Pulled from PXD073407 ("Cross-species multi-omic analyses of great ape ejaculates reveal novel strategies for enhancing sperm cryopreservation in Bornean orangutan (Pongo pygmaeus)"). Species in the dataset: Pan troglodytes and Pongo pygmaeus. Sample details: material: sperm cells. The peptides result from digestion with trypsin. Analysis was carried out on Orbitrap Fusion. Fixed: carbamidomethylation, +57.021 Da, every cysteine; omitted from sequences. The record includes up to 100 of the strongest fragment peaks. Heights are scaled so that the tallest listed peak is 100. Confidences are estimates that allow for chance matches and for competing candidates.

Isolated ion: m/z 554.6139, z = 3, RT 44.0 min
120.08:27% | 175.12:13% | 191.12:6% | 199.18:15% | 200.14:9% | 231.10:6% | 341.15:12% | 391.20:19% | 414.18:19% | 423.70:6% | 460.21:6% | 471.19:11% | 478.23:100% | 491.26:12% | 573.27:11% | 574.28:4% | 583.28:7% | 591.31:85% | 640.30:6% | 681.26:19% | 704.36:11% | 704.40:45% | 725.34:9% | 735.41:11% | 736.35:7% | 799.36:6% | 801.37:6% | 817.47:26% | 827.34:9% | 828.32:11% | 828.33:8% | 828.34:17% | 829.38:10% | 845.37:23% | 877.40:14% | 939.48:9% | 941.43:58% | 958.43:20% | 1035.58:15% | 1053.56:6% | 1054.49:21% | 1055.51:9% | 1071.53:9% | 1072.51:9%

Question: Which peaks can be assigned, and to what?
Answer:
* 175.12 = y1+ +R
* 391.20 = y3+ +SE
* 478.23 = y4+ +S
* 591.31 = y5+ +L
* 704.40 = y6+ +L
* 817.47 = y7+ +L
* 1035.58 = y9+ +AF
* 845.37 = b7+
* 958.43 = b8+ +L
* 1071.53 = b9+ +L
* 460.21 = y4-H2O+
* 574.28 = y5-NH3+
* 681.26 = b6-NH3+
* 827.34 = b7-H2O+
* 828.34 = b7-NH3+
* 414.18 = b7-H2O++
* 941.43 = b8-NH3+
* 1054.49 = b9-NH3+
* 200.14 = a2+
* 120.08 = imm(F)

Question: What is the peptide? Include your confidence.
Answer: QVM[+15.9949]DHAFLLLSSER, probability 99%